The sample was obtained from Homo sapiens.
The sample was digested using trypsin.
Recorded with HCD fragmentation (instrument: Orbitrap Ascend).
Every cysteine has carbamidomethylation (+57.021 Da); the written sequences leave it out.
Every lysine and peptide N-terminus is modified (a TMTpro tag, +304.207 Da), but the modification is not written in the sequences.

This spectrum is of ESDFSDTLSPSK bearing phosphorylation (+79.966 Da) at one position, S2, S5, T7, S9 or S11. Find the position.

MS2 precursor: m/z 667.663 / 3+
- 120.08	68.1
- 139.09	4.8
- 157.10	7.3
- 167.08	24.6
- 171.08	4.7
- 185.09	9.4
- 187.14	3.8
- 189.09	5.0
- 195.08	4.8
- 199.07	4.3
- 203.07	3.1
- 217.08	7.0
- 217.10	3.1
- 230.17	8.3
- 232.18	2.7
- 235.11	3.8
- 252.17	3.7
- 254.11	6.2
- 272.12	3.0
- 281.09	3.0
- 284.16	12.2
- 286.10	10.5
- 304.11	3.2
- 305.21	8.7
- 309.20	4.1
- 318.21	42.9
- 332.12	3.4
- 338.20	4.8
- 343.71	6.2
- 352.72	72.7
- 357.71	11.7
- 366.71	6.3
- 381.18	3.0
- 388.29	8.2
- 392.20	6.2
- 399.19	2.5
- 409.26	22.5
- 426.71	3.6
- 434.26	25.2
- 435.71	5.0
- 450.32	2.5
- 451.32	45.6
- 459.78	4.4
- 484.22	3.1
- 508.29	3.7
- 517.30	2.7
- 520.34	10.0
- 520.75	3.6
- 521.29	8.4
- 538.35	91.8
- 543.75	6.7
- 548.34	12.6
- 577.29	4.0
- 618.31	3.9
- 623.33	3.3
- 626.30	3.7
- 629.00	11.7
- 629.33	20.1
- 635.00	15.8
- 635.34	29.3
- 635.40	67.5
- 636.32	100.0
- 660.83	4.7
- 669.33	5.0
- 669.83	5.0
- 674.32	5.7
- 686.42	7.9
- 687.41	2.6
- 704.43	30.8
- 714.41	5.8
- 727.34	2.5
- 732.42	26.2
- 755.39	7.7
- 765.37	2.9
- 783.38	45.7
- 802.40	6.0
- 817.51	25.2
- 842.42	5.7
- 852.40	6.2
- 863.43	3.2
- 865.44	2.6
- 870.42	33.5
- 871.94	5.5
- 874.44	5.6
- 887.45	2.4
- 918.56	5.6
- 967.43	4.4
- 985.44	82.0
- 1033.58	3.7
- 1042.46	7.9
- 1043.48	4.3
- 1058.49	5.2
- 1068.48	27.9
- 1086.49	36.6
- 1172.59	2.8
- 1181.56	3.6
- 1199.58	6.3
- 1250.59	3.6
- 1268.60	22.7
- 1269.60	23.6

The site that agrees with y4 at 802.40, b7 at 1086.49 and b8 at 1199.58 is S9 and not T7. Fits S9, not S11: y3++ at 318.21, y2 at 538.35 and y3 at 635.40. The assignment to S9 agrees with b5 at 870.42, b6 at 985.44 and b7 at 1086.49, while the assignment to S5 does not. Site: S9. Peptide: ESDFSDTLS[+79.9663]PSK.

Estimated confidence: confident
Assignments:
Imm-F 120.08
int. PS-CO 157.10
int. PS-H2O 167.08
int. PS 185.09
int. DT-CO 189.09
int. DT-H2O 199.07
int. SD 203.07
int. DT 217.08
int. FS-H2O 217.10
int. FS 235.11
int. LS[+79.9663] 281.09
int. SDT-H2O 286.10
int. SDT 304.11
cleaved tag 305.21
y3-H2O++ 309.20
y3++ 318.21
y4-H3PO4++ 352.72
y5-H3PO4++ 409.26
b1 434.26
y1 451.32
y6-H3PO4++ 459.78
y7-H3PO4++ 517.30
y2-H2O 520.34
b2 521.29
y2 538.35
b3-H2O 618.31
prec-H3PO4+++ 635.00
prec-H3PO4+++ isotope 635.34
y3 635.40
b3 636.32
y4-H3PO4 704.43
a4 755.39
b4-H2O 765.37
b4 783.38
y4 802.40
y5-H3PO4 817.51
a5 842.42
b5-H2O 852.40
b5 870.42
y6-H3PO4 918.56
b6-H2O 967.43
b6 985.44
y7-H3PO4 1033.58
a7 1058.49
b7-H2O 1068.48
b7 1086.49
b8-H2O 1181.56
b8 1199.58
b9-H3PO4 1268.60
b9-H3PO4 isotope 1269.60